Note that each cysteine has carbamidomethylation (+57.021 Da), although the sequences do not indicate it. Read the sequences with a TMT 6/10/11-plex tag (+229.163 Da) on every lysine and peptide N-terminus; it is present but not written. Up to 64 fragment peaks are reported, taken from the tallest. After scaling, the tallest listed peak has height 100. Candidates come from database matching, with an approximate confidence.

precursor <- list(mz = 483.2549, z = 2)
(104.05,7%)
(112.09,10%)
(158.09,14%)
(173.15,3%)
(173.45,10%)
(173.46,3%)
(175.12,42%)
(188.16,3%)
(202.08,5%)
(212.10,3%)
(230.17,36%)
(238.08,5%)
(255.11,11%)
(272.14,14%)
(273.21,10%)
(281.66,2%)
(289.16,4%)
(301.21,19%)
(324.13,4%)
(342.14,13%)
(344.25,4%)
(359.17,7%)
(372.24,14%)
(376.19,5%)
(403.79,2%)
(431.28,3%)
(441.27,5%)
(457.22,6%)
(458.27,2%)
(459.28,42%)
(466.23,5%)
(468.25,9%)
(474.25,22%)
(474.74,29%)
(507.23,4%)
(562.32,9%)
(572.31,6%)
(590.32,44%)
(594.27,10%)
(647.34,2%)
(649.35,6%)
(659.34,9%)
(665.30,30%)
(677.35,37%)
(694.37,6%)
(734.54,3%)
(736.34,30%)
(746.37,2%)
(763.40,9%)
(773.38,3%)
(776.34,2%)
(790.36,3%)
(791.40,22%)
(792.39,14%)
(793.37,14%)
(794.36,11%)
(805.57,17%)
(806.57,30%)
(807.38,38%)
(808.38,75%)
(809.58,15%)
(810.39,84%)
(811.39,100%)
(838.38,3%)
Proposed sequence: AASMSNR [99%]
Molecular formula: C35[13C]4H69N12[15N]O13S
Theoretical neutral mass: 964.4963 Da
Precursor mass error: -1.1 ppm
Intensity explained: 48%
Precursor neutral mass: 964.495 Da
Order not shown by the fragments: none
Labelled peaks: 175.12 is y1; 289.16 is y2; 376.19 is y3; 507.23 is y4; 594.27 is y5; 665.30 is y6; 301.21 is b1; 372.24 is b2; 459.28 is b3; 590.32 is b4; 677.35 is b5; 791.40 is b6; 158.09 is y1-NH3; 272.14 is y2-NH3; 359.17 is y3-NH3; 441.27 is b3-H2O; 572.31 is b4-H2O; 659.34 is b5-H2O; 773.38 is b6-H2O; 273.21 is a1; 344.25 is a2; 431.28 is a3; 562.32 is a4; 649.35 is a5; 763.40 is a6; 474.25 is precursor-H2O^2; 474.74 is precursor-NH3^2; 202.08 is internal SN; 104.05 is imm. M; 112.09 is imm. R-NH3; 230.17 is intact tag

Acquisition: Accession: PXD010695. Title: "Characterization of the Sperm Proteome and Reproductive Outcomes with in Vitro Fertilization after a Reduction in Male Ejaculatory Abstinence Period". Organism(s): Homo sapiens. Experimental condition: material: sperm from semen; clinical group: normal. Proteins were digested with trypsin. These are HCD spectra acquired on Orbitrap Fusion.